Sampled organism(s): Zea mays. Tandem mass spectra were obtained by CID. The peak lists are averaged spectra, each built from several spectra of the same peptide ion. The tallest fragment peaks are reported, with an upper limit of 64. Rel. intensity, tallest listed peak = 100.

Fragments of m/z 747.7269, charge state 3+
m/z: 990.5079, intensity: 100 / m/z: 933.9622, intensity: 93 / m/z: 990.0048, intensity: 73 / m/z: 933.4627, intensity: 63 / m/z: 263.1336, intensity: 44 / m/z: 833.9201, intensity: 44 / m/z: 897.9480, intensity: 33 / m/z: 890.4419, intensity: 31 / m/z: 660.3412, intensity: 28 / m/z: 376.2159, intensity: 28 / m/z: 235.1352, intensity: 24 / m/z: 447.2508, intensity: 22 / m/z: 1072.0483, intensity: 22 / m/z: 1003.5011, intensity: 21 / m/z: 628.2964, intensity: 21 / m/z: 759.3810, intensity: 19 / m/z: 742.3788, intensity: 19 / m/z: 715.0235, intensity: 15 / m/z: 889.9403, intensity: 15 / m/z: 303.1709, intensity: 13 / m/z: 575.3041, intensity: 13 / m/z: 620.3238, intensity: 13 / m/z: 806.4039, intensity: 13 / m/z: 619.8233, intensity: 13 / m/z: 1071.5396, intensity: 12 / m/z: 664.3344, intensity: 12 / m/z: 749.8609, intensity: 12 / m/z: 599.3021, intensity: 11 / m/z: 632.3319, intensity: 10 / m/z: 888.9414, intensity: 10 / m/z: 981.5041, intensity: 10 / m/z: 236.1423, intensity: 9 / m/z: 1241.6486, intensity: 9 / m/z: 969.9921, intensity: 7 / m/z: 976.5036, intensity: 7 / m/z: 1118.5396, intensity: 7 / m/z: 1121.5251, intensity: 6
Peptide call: VYLAQGILQHDPFEVLDQR
Probability correct: 0.99
Modifications: none; Formula: C102H157N27O30; Calculated monoisotopic mass: 2240.1590 Da; Matched intensity: 87%
Matched peaks: a2 235.14; a2 isotope 236.14; b2 263.13; y2 303.17; b3 376.22; b4 447.25; b5 575.30; b11++ 619.82; b11++ isotope 620.32; y10++ 628.30; b6 632.33; y17+++ 660.34; y6-NH3 742.38; y6 759.38; b14++ 806.40; y14++ 833.92; y15-H2O++ 888.94; y15++ 897.95; y16++ 933.46; y16++ isotope 933.96; b17++ 969.99; y17-NH3++ 981.50; y17++ 990.00; y17++ isotope 990.51; y8 1003.50; y18++ 1071.54; y18++ isotope 1072.05; y9 1118.54